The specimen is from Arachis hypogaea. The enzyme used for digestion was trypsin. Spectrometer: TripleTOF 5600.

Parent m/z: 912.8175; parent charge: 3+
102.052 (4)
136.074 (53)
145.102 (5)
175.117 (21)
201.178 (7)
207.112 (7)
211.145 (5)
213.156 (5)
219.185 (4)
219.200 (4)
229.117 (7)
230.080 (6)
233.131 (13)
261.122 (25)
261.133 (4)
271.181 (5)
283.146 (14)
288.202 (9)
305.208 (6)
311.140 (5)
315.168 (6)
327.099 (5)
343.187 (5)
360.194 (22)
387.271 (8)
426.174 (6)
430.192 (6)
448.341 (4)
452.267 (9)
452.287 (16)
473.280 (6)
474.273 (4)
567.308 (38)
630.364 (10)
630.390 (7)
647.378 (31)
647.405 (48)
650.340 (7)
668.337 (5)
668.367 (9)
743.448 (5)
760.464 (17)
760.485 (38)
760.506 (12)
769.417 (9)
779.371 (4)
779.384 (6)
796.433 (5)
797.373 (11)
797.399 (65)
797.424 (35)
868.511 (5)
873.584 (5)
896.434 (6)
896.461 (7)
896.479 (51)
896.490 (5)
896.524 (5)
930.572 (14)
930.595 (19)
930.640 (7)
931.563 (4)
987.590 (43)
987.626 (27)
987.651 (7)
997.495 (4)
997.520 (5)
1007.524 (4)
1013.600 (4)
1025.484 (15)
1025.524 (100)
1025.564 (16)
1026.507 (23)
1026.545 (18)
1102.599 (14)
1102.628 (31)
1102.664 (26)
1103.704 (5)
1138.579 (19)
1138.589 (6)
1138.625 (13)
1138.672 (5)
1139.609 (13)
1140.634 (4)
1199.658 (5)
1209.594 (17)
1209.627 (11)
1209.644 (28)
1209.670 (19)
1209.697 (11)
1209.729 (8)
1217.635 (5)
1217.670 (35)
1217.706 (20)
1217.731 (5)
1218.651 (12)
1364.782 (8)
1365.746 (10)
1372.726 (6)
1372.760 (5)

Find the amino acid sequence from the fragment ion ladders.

For precursor m/z 912.8175 and charge 3+: neutral mass 2735.431 Da.

From the C-terminus, the y series, with water plus one proton (19.018) as its origin:
y1 175.117: +156.099 = R
y2 288.202: +113.085 = L/I
y3 387.271: +99.069 = V
y5 647.378: +260.107 = a gap that may be L/I + M(+15.99), or P + Y (this step gives no order)
y6 760.464: +113.086 = L/I
y8 930.572: +170.108 = a gap that may be A + V, or G + L/I (this step gives no order)
y9 987.590: +57.018 = G
y10 1102.628: +115.038 = a mass that would fit D
y11 1217.670: +115.042 = D
What remains between the final y ion and the whole peptide (MH+)? 1518.77 = a gap that this step does not resolve

b series, read from the N-terminus, starting from a proton (1.007):
b1 452.287: +451.280 = F with the terminal +304.21
b2 567.308: +115.021 = D
b3 668.367: +101.059 = T
b4 797.399: +129.032 = E
b5 896.461: +99.062 = V
b7 1138.589: +242.128 = a gap that may be E + L/I (this step gives no order)
b8 1209.627: +71.038 = A

Given the precursor mass, the b ion at 1209.627 and the y ion at 1217.670 break bonds that are 310.15 apart: a gap that may be F + Y (this step gives no order)

The steps fix [iTRAQ8plex]-FDTEV[242.128 Da]A[310.15 Da]D[115.038 Da]G[170.108 Da]L[260.107 Da]VLR, where a mass stands for residues that they leave open. Leu and Ile weigh the same, so both are written L.

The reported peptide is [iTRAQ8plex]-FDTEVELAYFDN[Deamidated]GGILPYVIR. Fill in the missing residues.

242.128 = EL (calculated 242.127)
310.15 = YF (calculated 310.132)
115.038 = N[Deamidated] (calculated 115.027)
170.108 = GI (calculated 170.106)
260.107 = PY (calculated 260.116)
The whole peptide comes to 2735.400 Da, against 2735.431 measured.

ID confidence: high
Assigned peaks: b6 at 1025.524, b4 at 797.399, imm. Y at 136.074, y9 at 987.590, b2 at 567.308, y11 at 1217.670, y5 at 647.378, y10 at 1102.628, int(PY) at 261.122, y18-NH3++ at 1026.507, int(PYV) at 360.194, y1 at 175.117, y6 at 760.464, b1 at 452.287, y8 at 930.572, int(YF-CO) at 283.146, b8 at 1209.627, y5-NH3 at 630.364, b3 at 668.367, y2 at 288.202, y3 at 387.271, int(EV) at 229.117, b5 at 896.461, b3-H2O at 650.340, b7 at 1138.589, b4-H2O at 779.384, y11-H2O at 1199.658, y6-NH3 at 743.448, int(LP) at 211.145, int(YF) at 311.140, y2-NH3 at 271.181